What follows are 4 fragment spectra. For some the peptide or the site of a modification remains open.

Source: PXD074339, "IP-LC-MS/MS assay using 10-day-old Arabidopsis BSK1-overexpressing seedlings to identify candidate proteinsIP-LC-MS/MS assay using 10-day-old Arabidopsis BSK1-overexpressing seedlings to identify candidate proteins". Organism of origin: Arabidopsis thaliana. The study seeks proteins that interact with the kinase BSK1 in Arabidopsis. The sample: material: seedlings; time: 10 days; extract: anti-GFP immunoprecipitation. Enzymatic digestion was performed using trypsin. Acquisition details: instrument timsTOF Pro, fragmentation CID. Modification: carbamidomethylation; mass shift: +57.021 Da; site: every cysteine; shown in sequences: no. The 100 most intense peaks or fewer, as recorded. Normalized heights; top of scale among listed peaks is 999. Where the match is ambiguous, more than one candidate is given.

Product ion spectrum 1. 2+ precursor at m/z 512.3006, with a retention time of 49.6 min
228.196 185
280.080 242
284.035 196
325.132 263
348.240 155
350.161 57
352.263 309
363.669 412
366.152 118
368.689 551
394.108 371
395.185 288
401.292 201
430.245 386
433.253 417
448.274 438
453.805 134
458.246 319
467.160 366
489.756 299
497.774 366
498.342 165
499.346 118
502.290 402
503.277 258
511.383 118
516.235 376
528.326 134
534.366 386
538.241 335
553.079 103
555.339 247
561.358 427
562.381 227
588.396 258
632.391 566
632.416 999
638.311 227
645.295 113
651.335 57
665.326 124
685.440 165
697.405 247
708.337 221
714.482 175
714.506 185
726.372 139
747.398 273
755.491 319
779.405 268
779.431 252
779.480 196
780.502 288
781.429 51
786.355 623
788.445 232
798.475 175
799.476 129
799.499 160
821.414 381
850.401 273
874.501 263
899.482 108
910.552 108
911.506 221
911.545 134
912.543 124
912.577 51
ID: IMFALTSIK (prob. 0.80)
Observed mass: 1022.587 Da
Ion assignments:
* 448.27 = y4
* 561.36 = y5
* 632.39 = y6
* 779.48 = y7

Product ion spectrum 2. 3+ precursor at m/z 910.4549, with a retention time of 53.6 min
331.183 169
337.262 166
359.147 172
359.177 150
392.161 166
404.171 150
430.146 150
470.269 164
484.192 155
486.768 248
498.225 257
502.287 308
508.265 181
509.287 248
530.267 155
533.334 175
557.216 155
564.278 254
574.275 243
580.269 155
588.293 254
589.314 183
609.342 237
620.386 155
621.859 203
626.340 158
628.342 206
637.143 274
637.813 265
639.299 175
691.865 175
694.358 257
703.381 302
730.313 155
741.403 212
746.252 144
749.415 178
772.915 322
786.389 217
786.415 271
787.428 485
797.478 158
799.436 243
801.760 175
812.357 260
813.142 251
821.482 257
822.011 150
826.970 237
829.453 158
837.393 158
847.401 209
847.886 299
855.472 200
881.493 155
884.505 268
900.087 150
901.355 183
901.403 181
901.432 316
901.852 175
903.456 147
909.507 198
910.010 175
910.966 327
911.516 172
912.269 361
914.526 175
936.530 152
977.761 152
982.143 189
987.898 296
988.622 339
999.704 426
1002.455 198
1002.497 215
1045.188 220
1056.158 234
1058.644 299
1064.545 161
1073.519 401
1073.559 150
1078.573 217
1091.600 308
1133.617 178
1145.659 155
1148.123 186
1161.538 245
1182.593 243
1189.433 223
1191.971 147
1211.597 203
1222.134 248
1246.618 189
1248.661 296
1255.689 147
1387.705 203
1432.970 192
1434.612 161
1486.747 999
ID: none found
Observed mass: 2728.343 Da

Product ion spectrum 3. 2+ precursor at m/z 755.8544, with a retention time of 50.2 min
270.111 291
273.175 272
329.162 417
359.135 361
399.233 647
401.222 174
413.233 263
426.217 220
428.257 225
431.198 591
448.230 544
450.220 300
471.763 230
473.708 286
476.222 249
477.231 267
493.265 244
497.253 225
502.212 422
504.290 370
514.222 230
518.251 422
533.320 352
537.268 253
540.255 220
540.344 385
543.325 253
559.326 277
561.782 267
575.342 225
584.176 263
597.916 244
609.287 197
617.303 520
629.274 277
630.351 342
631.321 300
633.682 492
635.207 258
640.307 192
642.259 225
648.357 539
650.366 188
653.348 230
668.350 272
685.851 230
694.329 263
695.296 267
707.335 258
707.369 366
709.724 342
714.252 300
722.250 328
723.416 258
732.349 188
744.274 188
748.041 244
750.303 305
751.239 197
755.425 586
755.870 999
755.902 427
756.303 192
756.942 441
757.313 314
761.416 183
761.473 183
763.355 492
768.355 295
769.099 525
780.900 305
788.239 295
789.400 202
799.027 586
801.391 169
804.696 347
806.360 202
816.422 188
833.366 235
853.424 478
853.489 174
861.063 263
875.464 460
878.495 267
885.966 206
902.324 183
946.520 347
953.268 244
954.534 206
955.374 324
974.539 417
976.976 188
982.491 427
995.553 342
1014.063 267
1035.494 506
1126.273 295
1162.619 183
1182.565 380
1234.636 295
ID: VNDFCNLDWLSK (prob. 0.60)
Observed mass: 1509.694 Da
Ion assignments:
* 518.25 = y8^2+
* 761.42 = y6
* 875.46 = y7
* 1035.49 = y8
* 1182.57 = y9

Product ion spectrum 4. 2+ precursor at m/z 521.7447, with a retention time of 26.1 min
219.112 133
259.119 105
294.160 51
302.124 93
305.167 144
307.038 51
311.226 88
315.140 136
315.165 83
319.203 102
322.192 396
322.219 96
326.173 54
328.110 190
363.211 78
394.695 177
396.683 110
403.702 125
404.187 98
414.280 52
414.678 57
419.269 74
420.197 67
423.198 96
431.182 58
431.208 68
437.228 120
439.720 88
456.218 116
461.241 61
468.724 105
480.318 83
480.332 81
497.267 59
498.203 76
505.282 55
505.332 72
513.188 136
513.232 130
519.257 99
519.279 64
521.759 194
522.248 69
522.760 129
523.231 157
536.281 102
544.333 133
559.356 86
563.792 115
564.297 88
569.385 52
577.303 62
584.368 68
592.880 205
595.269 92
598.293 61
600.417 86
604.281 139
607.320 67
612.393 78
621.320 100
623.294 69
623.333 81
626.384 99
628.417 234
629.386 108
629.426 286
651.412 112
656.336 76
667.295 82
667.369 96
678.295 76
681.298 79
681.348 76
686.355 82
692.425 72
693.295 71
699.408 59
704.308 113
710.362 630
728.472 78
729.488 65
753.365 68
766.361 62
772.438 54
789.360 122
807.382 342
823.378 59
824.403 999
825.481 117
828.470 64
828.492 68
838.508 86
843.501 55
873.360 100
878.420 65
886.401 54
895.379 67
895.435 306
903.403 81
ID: FANSSVDFR (prob. 0.45)
Observed mass: 1041.475 Da
Ion assignments:
* 219.11 = b2
* 305.17 = a3
* 322.19 = y2
* 403.70 = y7-18^2+
* 404.19 = y7-17^2+
* 420.20 = b4
* 513.23 = precursor-17^2+
* 519.26 = y4-17
* 521.76 = precursor^2+
* 536.28 = y4
* 623.33 = y5
* 704.31 = b7-17
* 710.36 = y6
* 807.38 = y7-17
* 824.40 = y7
* 878.42 = y8-17
* 895.44 = y8